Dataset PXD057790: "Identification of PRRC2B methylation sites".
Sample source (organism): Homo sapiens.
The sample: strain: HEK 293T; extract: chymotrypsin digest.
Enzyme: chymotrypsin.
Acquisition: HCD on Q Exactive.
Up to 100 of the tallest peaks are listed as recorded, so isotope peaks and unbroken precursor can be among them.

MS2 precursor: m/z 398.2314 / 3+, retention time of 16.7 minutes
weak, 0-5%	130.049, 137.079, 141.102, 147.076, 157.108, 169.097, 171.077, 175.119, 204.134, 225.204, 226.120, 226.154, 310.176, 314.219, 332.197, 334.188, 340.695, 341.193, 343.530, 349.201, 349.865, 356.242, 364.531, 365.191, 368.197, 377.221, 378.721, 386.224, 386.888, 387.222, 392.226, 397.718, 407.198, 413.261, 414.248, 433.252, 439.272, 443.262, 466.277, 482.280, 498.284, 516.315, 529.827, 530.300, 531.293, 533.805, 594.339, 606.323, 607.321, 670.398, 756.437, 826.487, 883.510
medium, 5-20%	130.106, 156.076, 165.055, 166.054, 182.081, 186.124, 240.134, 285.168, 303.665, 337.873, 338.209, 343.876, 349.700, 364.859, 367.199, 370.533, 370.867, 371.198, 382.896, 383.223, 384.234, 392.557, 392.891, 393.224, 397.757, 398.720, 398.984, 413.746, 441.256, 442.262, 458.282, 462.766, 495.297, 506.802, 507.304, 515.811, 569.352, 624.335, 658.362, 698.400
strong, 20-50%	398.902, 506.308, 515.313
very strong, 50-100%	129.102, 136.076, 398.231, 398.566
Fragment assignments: 182.081 -> y(1) +Y, 310.176 -> y(2) +K, 367.199 -> y(3) +G, 495.297 -> y(4) +K, 624.335 -> y(5) +E, 285.168 -> b(2) +RQ, 384.234 -> b(3) +V, 441.256 -> b(4) +G, 569.352 -> b(5) +K, 698.400 -> b(6) +E, 349.700 -> b(6)++, 826.487 -> b(7) +K, 413.746 -> b(7)++, 883.510 -> b(8) +G, 506.308 -> b(9)++ +K, 147.076 -> y(2)-NH3++, 606.323 -> y(5)-H2O, 303.665 -> y(5)-H2O++, 340.695 -> b(6)-H2O++, 433.252 -> b(8)-H2O++, 356.242 -> a(3), 413.261 -> a(4), 670.398 -> a(6), 392.226 -> precursor-H2O+++, 392.557 -> precursor-NH3+++, 398.231 -> precursor+++, 314.219 -> internal-KGK, 443.262 -> internal-GKEK, 136.076 -> immonium Y, 137.079 -> immonium Y iso1, 392.891 -> precursor-NH3+++ iso1, 393.224 -> precursor-NH3+++ iso2, 398.566 -> precursor+++ iso1, 398.902 -> precursor+++ iso2, 414.248 -> b(7)++ iso1, 442.262 -> b(4) iso1, 607.321 -> y(5)-H2O iso1
Rank 1: RQVGKEKGKY 0.99
Modifications: none; Elemental formula: C52H89N17O15; Calculated mass: 1191.6724 Da; Cleavages seen: 8 of 9; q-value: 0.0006; Precursor neutral mass: 1191.672 Da